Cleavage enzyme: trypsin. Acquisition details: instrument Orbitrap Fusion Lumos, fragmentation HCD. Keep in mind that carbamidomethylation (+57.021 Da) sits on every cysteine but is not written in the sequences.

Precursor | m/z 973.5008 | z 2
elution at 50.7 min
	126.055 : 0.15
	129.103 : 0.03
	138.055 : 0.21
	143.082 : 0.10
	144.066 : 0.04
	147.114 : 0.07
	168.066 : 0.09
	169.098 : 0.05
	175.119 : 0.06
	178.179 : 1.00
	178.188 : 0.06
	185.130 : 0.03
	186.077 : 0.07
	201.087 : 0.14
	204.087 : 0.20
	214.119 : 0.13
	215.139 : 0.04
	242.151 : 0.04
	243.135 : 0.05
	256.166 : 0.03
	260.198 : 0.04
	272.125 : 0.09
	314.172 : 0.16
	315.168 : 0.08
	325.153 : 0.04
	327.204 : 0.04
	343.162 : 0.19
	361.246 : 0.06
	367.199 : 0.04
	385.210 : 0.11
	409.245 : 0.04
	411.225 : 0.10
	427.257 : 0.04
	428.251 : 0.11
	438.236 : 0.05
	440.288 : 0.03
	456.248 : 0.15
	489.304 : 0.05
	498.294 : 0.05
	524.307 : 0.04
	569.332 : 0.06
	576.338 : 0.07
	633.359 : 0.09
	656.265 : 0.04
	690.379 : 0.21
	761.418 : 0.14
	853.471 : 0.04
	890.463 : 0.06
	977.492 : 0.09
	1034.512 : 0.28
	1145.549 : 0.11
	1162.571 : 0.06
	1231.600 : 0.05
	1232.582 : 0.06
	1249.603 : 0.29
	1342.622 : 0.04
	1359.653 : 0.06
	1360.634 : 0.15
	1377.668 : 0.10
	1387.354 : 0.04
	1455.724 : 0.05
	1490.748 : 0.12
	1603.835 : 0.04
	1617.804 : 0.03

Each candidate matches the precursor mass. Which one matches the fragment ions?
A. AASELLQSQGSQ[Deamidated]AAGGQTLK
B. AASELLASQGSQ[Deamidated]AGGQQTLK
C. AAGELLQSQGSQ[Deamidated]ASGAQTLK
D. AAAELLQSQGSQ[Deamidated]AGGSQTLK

D, that is, AAAELLQSQGSQ[Deamidated]AGGSQTLK. How many b and y ions does each candidate match? 5 for A, 5 for B, 5 for C and 21 for D.

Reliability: 0.99
Annotated peaks: y13+ (1249.603) | y11+ (1034.512) | y7+ (690.379) | b4+ (343.162) | int. AEL (314.172) | y14-NH3+ (1360.634) | b5+ (456.248) | int. AE (201.087) | y8+ (761.418) | b3+ (214.119) | y15+ (1490.748) | y12-NH3+ (1145.549) | a5+ (428.251) | int. AAEL (385.210) | y14+ (1377.668) | b2+ (143.082) | y6+ (633.359) | y10+ (977.492) | int. AAE (272.125) | a4+ (315.168) | y1+ (147.114) | y5+ (576.338) | y12+ (1162.571) | y3+ (361.246) | y14-H2O+ (1359.653) | y13-NH3+ (1232.582) | b6+ (569.332) | y9+ (890.463) | int. EL (243.135) | y13-H2O+ (1231.600) | b5-H2O+ (438.236) | y4+ (489.304) | int. LQ (242.151) | int. TL (215.139) | int. AELL (427.257) | y16+ (1603.835) | b4-H2O+ (325.153) | y2+ (260.198) | y1-H2O+ (129.103)